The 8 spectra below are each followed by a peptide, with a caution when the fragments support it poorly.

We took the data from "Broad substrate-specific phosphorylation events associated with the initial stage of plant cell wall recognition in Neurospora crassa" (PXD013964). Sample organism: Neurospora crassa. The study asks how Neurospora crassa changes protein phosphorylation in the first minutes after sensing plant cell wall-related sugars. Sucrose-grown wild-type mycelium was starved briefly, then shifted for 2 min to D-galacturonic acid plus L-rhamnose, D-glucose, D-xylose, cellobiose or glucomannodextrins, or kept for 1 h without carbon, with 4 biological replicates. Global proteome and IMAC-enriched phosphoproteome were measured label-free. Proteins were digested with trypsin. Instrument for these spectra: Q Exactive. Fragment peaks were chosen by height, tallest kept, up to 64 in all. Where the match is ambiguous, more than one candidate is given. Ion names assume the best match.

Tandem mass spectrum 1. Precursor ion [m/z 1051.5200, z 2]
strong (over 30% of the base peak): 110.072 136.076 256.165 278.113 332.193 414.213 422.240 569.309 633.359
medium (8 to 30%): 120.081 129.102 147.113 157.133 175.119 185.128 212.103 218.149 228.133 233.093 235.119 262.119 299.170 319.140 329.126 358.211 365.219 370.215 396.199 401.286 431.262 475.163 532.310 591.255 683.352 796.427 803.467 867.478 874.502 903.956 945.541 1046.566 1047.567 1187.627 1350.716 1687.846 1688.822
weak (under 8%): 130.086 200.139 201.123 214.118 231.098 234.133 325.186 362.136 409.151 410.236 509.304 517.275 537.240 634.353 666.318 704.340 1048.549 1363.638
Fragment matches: y1 at 147.113, y3 at 332.193, y4 at 431.262, y5 at 532.310, y6 at 633.359, y8 at 803.467, y9 at 874.502, y10 at 945.541, y12 at 1187.627, y13 at 1350.716, b2 at 278.113, b3 at 409.151, y1-18 at 129.102, y1-17 at 130.086, y17-18^2+ at 903.956, internal-MTE at 362.136, Y immonium at 136.076
Peptide call: YNMTELYNQAAGITTVGQK
Estimated confidence: 0.99
Monoisotopic mass: 2101.0150 Da
Order not fixed by the main ion series: Y1-N2, T4-L6, N8-Q9, G12-I13, G17-Q18

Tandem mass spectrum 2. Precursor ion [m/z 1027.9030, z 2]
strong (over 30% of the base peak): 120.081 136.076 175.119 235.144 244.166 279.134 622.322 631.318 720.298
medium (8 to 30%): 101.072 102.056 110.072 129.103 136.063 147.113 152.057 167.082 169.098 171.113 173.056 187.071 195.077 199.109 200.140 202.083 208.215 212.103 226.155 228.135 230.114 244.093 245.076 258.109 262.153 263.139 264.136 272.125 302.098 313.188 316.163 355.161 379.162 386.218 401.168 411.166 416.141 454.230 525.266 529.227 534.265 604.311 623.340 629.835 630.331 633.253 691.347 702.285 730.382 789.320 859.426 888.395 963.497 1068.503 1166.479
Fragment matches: y1 at 147.113, y2 at 244.166, y3 at 411.166, y6 at 720.298, b2 at 263.139, y1-18 at 129.103, y2-18 at 226.155, y3-98 at 313.188, y5-98 at 525.266, y6-98 at 622.322, y6-18 at 702.285, y7-98 at 789.320, y8-98 at 888.395, y10-98 at 1166.479, a2 at 235.144, internal-VGD at 272.125, internal-GDE at 302.098, internal-VGDE at 401.168, internal-GDEN at 416.141, E immonium at 102.056, Y immonium at 136.076
Peptide call: YVGDENIYDVS[+79.9663]PPDS[+79.9663]PK
Estimated confidence: 0.99
Monoisotopic mass: 2053.7959 Da
Order not fixed by the main ion series: Y1-V2, G3-S11, P12-D14

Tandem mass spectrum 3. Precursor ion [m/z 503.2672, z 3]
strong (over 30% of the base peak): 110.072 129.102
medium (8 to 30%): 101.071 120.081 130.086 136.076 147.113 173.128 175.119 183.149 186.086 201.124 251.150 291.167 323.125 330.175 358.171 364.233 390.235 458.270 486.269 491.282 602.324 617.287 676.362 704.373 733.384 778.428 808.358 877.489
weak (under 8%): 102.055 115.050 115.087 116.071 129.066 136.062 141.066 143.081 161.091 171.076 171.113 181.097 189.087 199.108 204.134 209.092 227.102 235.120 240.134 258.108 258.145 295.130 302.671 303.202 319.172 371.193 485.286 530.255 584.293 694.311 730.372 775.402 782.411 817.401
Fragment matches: y1 at 147.113, y3 at 303.202, y4 at 390.235, y5 at 491.282, y7 at 676.362, y8 at 733.384, b3 at 364.233, b7 at 704.373, b8 at 775.402, y1-18 at 129.102, y1-17 at 130.086, y7-17^2+ at 330.175, internal-GGA at 186.086, Q immonium at 101.071, E immonium at 102.055, H immonium at 110.072
Peptide call: ILHPEGGAGGQTSGVK
Estimated confidence: 0.99
Monoisotopic mass: 1506.7791 Da
Order not fixed by the main ion series: I1-H3, P4-G7, G10-Q11, G14-V15

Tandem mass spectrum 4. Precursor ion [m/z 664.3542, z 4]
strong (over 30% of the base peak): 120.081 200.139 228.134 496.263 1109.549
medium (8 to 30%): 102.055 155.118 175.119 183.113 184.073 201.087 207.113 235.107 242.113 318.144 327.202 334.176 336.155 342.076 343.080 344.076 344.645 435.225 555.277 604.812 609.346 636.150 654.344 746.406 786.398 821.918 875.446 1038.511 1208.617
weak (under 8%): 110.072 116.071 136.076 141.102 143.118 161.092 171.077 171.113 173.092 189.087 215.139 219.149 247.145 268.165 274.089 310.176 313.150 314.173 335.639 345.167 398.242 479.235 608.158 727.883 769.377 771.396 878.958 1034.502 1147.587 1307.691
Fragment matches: y1 at 175.119, y4 at 496.263, y5 at 609.346, y6 at 746.406, y7 at 875.446, y8 at 1038.511, y9 at 1109.549, y9^2+ at 555.277, y10 at 1208.617, y10^2+ at 604.812, y11 at 1307.691, y11^2+ at 654.344, y12^2+ at 727.883, y13^2+ at 771.396, y14^2+ at 821.918, b2 at 228.134, b3 at 327.202, b4 at 398.242, b8 at 786.398, y4-17 at 479.235, b3-17 at 310.176, b8-17 at 769.377, a2 at 200.139, internal-VA-28 at 143.118, internal-ST-28 at 161.092, internal-ST-18 at 171.077, internal-VA at 171.113, internal-TA at 173.092, internal-ST at 189.087, internal-AE at 201.087, internal-SF-28 at 207.113, internal-LT at 215.139, internal-FV-28 at 219.149, internal-SF at 235.107, internal-FV at 247.145, internal-AEL at 314.173, internal-TSF-18 at 318.144, internal-SFV at 334.176, internal-TSF at 336.155, internal-TSFV at 435.225, E immonium at 102.055, H immonium at 110.072, F immonium at 120.081, Y immonium at 136.076
Peptide call: NLVASTAELLTSFVVAYEHIPSHR
Estimated confidence: 0.99
Monoisotopic mass: 2653.3864 Da
Order not fixed by the main ion series: N1-L2, S5-E8, P21-H23

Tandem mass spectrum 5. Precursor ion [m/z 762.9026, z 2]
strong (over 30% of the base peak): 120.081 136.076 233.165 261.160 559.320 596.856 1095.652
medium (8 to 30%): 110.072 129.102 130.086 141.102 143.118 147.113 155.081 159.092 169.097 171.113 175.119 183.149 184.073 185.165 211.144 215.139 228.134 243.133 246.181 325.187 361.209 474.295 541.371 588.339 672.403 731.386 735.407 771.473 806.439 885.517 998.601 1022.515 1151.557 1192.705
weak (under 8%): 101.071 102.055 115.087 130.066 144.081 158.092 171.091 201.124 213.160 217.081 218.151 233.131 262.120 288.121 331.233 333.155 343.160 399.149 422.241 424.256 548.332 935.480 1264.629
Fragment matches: y1 at 147.113, y2 at 246.181, y3 at 361.209, y4 at 474.295, y5 at 588.339, y6 at 735.407, y7 at 806.439, y8 at 935.480, y9 at 1022.515, y10 at 1151.557, y11 at 1264.629, b2 at 261.160, y1-18 at 129.102, y1-17 at 130.086, a2 at 233.165, internal-SEA at 288.121, internal-AFN at 333.155, internal-NID at 343.160, E immonium at 102.055, F immonium at 120.081
Peptide call: LFLESEAFNIDVK
Estimated confidence: 0.99
Monoisotopic mass: 1523.7872 Da
Order not fixed by the main ion series: L1-F2

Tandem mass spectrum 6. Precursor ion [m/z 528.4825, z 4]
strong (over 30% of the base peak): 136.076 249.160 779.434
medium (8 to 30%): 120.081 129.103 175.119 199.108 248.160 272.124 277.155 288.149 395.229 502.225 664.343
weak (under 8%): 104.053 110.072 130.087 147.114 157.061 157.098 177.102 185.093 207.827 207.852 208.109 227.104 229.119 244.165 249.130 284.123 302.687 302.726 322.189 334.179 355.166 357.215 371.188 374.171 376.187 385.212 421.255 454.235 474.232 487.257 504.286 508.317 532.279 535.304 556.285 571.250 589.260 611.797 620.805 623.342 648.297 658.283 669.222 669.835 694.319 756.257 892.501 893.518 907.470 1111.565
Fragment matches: y1 at 175.119, y2 at 322.189, y3 at 421.255, y4 at 535.304, y5 at 664.343, y7 at 907.470, y7^2+ at 454.235, y9 at 1111.565, y9^2+ at 556.285, y9^3+ at 371.188, y10^2+ at 620.805, b2 at 288.149, y10-18^2+ at 611.797, b4-98 at 502.225, b5-98 at 589.260, b5-18 at 669.222, b6-18 at 756.257, internal-SSP at 272.124, internal-PEG at 284.123, M immonium at 104.053, F immonium at 120.081
Peptide call: RMT[+79.9663]MSSPEGFKDENVFR
Estimated confidence: 0.75
Could also be: RMTMSS[+79.9663]PEGFKDENVFR (prob. 0.15); RMTMS[+79.9663]SPEGFKDENVFR (prob. 0.05)
Positional isomers that this scan does not fully resolve.

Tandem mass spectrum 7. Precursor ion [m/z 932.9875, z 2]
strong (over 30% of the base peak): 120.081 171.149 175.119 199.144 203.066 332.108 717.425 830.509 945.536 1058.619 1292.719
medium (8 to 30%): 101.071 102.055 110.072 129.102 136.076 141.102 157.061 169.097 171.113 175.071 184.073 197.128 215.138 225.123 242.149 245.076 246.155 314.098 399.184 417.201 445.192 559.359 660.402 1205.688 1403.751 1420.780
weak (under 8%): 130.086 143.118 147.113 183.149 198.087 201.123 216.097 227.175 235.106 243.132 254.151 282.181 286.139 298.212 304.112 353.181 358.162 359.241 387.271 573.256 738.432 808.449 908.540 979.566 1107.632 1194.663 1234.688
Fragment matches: y1 at 175.119, y2 at 246.155, y3 at 359.241, y5 at 559.359, y6 at 660.402, y7 at 717.425, y8 at 830.509, y9 at 945.536, y10 at 1058.619, y11 at 1205.688, y12 at 1292.719, y13 at 1420.780, b2 at 203.066, b3 at 332.108, b4 at 445.192, b5 at 573.256, y13-17 at 1403.751, b3-18 at 314.098, a2 at 175.071, a3 at 304.112, a4 at 417.201, internal-LG-28 at 143.118, internal-LG at 171.113, internal-QS-18 at 198.087, internal-SL at 201.123, internal-EI-28 at 215.138, internal-QS at 216.097, internal-EI-18 at 225.123, internal-LL at 227.175, internal-SF at 235.106, internal-IQ at 242.149, internal-EI at 243.132, internal-DE at 245.076, internal-DLG at 286.139, internal-LLA at 298.212, internal-DEI at 358.162, Q immonium at 101.071, E immonium at 102.055, F immonium at 120.081
Peptide call: SDEIQSFLDLGTSLLAR
Estimated confidence: 0.99
Monoisotopic mass: 1863.9578 Da
Order not fixed by the main ion series: S1-D2, S13-L14

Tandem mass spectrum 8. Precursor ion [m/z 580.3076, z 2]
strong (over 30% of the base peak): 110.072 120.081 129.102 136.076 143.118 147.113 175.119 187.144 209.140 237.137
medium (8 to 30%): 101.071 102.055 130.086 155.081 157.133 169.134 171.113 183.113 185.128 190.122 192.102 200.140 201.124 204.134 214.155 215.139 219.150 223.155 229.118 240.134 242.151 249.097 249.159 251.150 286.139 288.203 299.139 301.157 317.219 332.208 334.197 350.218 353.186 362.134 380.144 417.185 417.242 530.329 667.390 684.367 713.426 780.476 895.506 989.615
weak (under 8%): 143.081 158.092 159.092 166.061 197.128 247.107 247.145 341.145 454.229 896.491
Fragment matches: y1 at 175.119, y3 at 417.242, y4 at 530.329, y5 at 667.390, y5^2+ at 334.197, y6 at 780.476, y7 at 895.506, b3 at 380.144, y1-17 at 158.092, b2-18 at 247.107, b3-18 at 362.134, E immonium at 102.055, H immonium at 110.072, Y immonium at 136.076
Peptide call: YTDIHILER
Estimated confidence: 0.99
Monoisotopic mass: 1158.6033 Da
Order not fixed by the main ion series: Y1-T2, L7-E8